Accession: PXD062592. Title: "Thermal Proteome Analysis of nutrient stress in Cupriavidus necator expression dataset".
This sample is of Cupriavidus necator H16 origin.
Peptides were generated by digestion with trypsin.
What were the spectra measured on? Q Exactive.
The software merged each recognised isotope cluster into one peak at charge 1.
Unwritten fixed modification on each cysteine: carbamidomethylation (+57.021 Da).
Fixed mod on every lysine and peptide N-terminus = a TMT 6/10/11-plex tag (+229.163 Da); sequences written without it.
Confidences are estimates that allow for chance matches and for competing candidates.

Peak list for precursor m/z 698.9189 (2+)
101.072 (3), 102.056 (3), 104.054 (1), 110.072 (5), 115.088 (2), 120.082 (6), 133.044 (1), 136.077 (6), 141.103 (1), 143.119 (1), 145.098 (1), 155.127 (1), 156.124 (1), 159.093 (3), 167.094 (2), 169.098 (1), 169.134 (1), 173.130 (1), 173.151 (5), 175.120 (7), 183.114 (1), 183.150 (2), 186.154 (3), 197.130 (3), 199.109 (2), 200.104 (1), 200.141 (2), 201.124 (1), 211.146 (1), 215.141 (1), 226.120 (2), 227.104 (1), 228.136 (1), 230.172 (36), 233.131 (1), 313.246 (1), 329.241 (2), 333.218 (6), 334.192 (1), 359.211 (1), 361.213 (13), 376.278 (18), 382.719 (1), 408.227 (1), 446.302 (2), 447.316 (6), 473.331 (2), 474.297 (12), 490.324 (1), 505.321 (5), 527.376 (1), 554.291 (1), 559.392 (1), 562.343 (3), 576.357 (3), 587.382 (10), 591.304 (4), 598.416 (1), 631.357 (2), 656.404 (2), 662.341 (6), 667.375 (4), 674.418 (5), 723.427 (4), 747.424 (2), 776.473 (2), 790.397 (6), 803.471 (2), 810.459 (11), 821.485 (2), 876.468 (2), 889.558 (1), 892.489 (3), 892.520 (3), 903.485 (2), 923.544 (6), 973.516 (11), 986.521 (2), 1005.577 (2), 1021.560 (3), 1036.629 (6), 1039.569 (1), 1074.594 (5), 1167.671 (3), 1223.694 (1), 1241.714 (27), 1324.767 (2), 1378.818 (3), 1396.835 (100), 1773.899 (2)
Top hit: MLLSFAEK, 99%
Mods: only the fixed ones | Elemental formula: C59[13C]8H111N11[15N]2O16S | Calculated monoisotopic mass: 1395.8202 Da | Error: +2.2 ppm | Share of listed intensity explained: 59% | Neutral mass: 1395.823 Da | Residues the ladder does not order: none
Matched peaks:
1396.835: prec+
230.172: cleaved tag
376.278: y1+
361.213: b1+
474.297: b2+
810.459: y5+
587.382: b3+
120.082: Imm-F
923.544: y6+
333.218: a1+
1036.629: y7+
674.418: b4+
505.321: y2+
723.427: y4+
576.357: y3+
892.520: b6+
1021.560: b7+
102.056: Imm-E
446.302: a2+
656.404: b4-H2O+
821.485: b5+
803.471: b5-H2O+
559.392: a3+
104.054: Imm-M